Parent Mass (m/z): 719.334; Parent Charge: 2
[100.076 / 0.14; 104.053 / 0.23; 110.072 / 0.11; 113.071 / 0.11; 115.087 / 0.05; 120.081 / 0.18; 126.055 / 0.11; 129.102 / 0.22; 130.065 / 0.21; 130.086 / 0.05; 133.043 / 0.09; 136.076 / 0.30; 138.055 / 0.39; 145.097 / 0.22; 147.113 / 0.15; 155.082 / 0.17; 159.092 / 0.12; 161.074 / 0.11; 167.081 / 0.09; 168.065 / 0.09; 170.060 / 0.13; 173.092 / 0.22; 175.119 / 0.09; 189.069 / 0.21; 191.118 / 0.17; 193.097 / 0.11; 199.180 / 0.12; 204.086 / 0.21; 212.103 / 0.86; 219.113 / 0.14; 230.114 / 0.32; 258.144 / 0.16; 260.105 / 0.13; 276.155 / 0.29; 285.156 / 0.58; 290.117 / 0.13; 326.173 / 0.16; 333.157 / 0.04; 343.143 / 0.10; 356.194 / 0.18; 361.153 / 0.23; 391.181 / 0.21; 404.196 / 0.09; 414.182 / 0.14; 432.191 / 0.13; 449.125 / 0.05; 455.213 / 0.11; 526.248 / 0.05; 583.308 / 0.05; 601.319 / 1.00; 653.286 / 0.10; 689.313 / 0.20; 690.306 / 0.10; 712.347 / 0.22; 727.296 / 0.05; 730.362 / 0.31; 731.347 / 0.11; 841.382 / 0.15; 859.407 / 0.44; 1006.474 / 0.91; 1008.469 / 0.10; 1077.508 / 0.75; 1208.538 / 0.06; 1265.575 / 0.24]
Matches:
#1 ATGMAFEEPIDEK	99%
Molecular formula: C62H96N14O23S; Monoisotopic mass: 1436.6493 Da; Cleavages seen: 10 of 12; Stretches of unproven order: A1-T2, P9-I10
Interpreted peaks:
- 104.053: immonium M
- 120.081: immonium F
- 129.102: y1-H2O
- 130.086: y1-NH3
- 145.097: a2
- 147.113: y1
- 155.082: b2-H2O
- 161.074: GM-CO internal
- 173.092: b2
- 189.069: GM internal
- 191.118: AF-CO internal
- 212.103: b3-H2O
- 219.113: AF internal
- 230.114: b3
- 258.144: y2-H2O
- 260.105: GMA internal
- 276.155: y2
- 290.117: TGM internal
- 326.173: PID internal
- 333.157: a4
- 343.143: b4-H2O
- 361.153: b4
- 391.181: y3
- 404.196: a5
- 414.182: b5-H2O
- 432.191: b5
- 455.213: EPID internal
- 583.308: y5-H2O
- 601.319: y5
- 712.347: y6-H2O
- 730.362: y6
- 859.407: y7
- 1006.474: y8
- 1077.508: y9
- 1265.575: y11

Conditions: Species: Homo sapiens. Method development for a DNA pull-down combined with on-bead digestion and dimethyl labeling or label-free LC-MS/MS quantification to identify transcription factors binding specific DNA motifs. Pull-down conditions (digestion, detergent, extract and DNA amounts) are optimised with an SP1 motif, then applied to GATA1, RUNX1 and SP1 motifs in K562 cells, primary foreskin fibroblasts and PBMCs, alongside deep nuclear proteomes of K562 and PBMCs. Sample conditions: material: peripheral blood mononuclear cell nuclear extract; treatment: none (nuclear proteome); extract: nuclear extract, FASP digest; method: label-free, SAX fractionation; fraction: SAX pH 4. Precursor fragmentation: HCD.